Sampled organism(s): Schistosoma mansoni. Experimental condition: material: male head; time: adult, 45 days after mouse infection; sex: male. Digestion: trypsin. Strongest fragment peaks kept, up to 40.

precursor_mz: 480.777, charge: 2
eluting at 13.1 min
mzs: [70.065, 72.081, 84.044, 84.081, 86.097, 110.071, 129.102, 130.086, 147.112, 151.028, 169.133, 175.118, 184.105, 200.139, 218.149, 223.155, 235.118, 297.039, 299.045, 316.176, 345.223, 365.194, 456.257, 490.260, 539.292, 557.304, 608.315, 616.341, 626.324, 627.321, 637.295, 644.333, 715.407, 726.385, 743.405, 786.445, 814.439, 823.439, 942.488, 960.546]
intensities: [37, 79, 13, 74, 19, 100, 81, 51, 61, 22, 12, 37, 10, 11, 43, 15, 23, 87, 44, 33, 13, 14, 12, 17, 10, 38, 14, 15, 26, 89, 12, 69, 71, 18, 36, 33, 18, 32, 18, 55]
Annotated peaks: 147.11 [y1 +K] | 218.15 [y2 +A] | 456.26 [b4] | 557.30 [b5 +T] | 644.33 [b6 +S] | 743.41 [b7 +V] | 814.44 [b8 +A] | 129.10 [y1-H2O] | 130.09 [y1-NH3] | 200.14 [y2-H2O] | 539.29 [b5-H2O] | 626.32 [b6-H2O] | 726.39 [b7-NH3] | 616.34 [a6] | 715.41 [a7] | 786.45 [a8] | 960.55 [precursor] | 72.08 [immonium V] | 84.04 [immonium E-H2O] | 84.08 [immonium K-NH3]
Putative IDs:
1) RAVETSVAK | very high, 99%
Modified residues: none
Formula: C40H73N13O14
Calculated monoisotopic mass: 959.5400 Da
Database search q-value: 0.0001
Source protein: Putative rab15, 13, 10, 1, 35, 5, and (A0A3Q0KV72)
Location: 129-137
Taxon: Schistosoma mansoni
Precursor neutral mass: 959.539 Da
Stretches of unproven order: R1-E4